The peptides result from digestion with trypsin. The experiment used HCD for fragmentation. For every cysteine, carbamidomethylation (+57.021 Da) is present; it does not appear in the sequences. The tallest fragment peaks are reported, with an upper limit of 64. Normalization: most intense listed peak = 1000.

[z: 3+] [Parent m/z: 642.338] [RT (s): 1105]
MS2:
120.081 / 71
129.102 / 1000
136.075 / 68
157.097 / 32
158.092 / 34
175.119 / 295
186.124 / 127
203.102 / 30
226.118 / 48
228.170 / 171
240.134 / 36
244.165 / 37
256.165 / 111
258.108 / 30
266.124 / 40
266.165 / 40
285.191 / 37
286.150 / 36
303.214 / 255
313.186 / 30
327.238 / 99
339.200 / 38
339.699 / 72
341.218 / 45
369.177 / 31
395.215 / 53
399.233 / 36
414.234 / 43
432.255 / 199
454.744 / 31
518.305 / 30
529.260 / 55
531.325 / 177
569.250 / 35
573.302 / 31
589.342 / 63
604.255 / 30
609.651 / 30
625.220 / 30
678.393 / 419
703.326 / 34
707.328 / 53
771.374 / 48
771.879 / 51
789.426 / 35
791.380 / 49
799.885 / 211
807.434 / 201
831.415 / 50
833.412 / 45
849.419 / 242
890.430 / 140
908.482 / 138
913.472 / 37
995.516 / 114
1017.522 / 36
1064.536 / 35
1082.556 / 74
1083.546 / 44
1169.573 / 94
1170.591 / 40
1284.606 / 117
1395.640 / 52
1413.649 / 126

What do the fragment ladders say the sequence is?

The precursor m/z of 642.338 at charge 3+ translates to a neutral mass of 1923.992 Da.

y ions in order from the C-terminus, measured from water plus a proton (19.018):
y1 175.119: +156.101 = R
y2 303.214: +128.095 = K
y3 432.255: +129.041 = E
y4 531.325: +99.070 = V
y5 678.393: +147.068 = F
y6 807.434: +129.041 = E
y7 908.482: +101.048 = T
y8 995.516: +87.034 = S
y9 1082.556: +87.040 = S
y10 1169.573: +87.017 = S
y11 1284.606: +115.033 = D
y12 1413.649: +129.043 = E
Interval from the last y ion to the full peptide (MH+): 511.35 = a stretch that the mass alone does not identify

The b ions, taken from the N-terminus, build up from a proton (1.007):
b2 228.170: +227.163 = possibly K + V
b3 327.238: +99.068 = V
b? 1017.522: +690.284 = a stretch that the mass alone does not identify

The complement of y 1413.649 lies 185.12 from b 327.238: possibly G + K

These singly charged ions give only part of the sequence: (227.163 Da)V(185.12 Da)EDSSSTEFVEKR.

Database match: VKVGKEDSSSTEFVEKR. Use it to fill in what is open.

VK accounts for the 227.163 gap (calc. 227.163).
GK accounts for the 185.12 gap (calc. 185.116).
Whole peptide: calculated 1923.990 Da, measured 1923.992.

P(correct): 0.99
What each peak is: internal-VG-CO (129.102); y5 (678.393); y1 (175.119); y2 (303.214); y15 2+ (849.419); y14 2+ (799.885); y6 (807.434); y3 (432.255); y4 (531.325); b2 (228.170); y7 (908.482); internal-GK (186.124); y12 (1413.649); y11 (1284.606); y8 (995.516); b3 (327.238); y10 (1169.573); y9 (1082.556); y5 2+ (339.699); F immonium (120.081); y6-H2O 2+ (395.215); y12 2+ (707.328); y12-H2O (1395.640); y13 2+ M+1 (771.879); y13 2+ (771.374); internal-VGKE (414.234); y4 2+ (266.165); internal-KVG (285.191); y16 2+ (913.472); b10 (1017.522); y9-H2O (1064.536); y6-H2O (789.426); y1-NH3 (158.092); internal-VG (157.097); y7 2+ (454.744)